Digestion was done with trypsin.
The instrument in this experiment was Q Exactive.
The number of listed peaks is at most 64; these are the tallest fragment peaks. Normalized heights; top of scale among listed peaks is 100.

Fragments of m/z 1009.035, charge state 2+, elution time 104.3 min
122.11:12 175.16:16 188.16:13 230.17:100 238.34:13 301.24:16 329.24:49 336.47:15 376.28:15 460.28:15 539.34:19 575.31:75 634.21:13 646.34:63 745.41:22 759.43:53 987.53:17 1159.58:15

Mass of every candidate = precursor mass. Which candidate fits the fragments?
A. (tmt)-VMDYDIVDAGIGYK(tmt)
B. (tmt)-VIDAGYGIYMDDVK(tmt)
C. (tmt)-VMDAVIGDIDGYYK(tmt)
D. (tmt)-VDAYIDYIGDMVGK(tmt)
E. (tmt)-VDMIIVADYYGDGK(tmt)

Option C: (tmt)-VMDAVIGDIDGYYK(tmt).

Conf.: 99%
Ion assignments: tag ion = 230.17, a1 = 301.24, b1 = 329.24, y1 = 376.28, b2 = 460.28, y2 = 539.34, b3 = 575.31, b4 = 646.34, b5 = 745.41, y4 = 759.43, y6 = 987.53, y8 = 1159.58